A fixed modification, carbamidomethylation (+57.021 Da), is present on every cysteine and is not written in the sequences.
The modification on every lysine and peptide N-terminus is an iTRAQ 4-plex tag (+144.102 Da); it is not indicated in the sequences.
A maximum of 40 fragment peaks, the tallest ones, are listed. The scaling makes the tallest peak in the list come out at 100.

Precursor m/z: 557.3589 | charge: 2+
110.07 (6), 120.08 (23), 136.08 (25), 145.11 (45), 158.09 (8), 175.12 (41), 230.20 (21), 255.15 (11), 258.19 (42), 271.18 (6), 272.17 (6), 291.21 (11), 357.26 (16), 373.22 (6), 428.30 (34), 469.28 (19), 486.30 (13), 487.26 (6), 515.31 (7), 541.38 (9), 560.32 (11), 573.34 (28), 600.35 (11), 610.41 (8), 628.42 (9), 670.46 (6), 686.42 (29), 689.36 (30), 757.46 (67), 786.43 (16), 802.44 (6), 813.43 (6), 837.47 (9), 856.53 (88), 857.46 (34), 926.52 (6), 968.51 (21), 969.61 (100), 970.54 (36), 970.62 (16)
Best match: LVALSPTLR
Match confidence: near certain
Also possible: none found
PTMs: only the fixed ones; Chemical formula: C48[13C]3H92N13[15N]O13; Monoisotopic mass: 1112.7039 Da; Explained intensity: 54%; Cleavages seen: 6 of 8; Protein match: Protein LKAAEAR1 (Lkaaear1, Q8BIG2); Residues: 55-63; Organism: Mus musculus; Precursor neutral mass: 1112.703 Da; Order not shown by the fragments: P6-L8
Fragment matches: y8 (856.53) | y7 (757.46) | cleaved tag (145.11) | b1 (258.19) | y1 (175.12) | b3 (428.30) | y6 (686.42) | y5 (573.34) | a1 (230.20) | y4-NH3 (469.28) | b2 (357.26) | y4 (486.30) | b5 (628.42) | b4 (541.38) | y1-NH3 (158.09) | b5-H2O (610.41) | y2-NH3 (271.18)

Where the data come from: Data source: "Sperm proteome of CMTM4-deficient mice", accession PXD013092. The analysed material came from Mus musculus. Conditions of this sample: material: sperm; itraq mix: Cmtm4 knockout and wild type. The sample was digested using trypsin. Instrument used: Q Exactive.